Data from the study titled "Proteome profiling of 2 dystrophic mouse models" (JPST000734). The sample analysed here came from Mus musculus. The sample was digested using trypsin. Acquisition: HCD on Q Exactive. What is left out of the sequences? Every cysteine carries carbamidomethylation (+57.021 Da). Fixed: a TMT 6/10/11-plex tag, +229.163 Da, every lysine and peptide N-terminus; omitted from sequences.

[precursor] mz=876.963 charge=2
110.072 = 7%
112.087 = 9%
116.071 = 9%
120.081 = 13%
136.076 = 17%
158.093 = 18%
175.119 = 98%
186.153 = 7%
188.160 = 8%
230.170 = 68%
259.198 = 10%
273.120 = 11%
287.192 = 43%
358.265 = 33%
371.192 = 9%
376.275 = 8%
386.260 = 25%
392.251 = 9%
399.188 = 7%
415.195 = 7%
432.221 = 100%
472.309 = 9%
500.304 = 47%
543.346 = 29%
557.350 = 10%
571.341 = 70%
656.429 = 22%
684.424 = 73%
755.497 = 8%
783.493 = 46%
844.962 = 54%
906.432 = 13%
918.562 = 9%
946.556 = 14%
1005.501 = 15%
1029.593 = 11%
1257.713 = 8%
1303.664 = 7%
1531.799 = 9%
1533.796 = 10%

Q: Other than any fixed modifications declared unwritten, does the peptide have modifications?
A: Yes, list oxidation on M8.

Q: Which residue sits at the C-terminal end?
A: Arginine, symbol R.

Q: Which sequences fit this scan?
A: GVNAIVYM[Oxidation]IDAADR - 0.99

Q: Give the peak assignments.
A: 112.087 (R-NH3 immonium), 136.076 (Y immonium), 158.093 (y1-NH3), 175.119 (y1), 230.170 (cleaved tag), 259.198 (a1), 273.120 (y2-NH3), 287.192 (b1), 358.265 (a2), 371.192 (internal IDAA), 386.260 (b2), 415.195 (y4-NH3), 432.221 (y4), 472.309 (a3), 500.304 (b3), 543.346 (a4), 571.341 (b4), 656.429 (a5), 684.424 (b5), 755.497 (a6), 783.493 (b6), 844.962 (prec-CH4SO++), 906.432 (y8-CH4SO), 918.562 (a7), 946.556 (b7), 1005.501 (y9-CH4SO), 1029.593 (b8-CH4SO), 1303.664 (y12-CH4SO)

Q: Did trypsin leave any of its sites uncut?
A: None were missed.

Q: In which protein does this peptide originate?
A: ADP-ribosylation factor-like protein 8B (Arl8b, Q9CQW2), residues 88 to 101.